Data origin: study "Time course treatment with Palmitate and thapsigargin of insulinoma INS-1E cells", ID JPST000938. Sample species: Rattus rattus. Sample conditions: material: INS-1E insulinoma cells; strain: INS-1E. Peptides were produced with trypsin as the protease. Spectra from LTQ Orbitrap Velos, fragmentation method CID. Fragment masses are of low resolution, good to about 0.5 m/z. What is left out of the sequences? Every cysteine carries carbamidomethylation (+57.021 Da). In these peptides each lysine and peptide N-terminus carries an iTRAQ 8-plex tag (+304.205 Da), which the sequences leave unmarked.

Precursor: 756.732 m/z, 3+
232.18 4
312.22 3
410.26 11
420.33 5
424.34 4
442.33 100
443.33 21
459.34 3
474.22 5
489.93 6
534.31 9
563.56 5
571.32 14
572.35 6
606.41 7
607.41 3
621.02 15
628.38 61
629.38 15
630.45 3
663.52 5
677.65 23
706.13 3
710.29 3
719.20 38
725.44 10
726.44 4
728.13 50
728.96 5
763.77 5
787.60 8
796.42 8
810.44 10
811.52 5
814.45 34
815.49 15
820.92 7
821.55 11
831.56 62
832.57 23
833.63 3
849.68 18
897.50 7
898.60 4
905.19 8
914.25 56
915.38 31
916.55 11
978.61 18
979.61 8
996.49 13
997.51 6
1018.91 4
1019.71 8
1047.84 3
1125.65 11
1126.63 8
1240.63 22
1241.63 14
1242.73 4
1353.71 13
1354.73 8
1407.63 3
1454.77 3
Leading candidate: unknown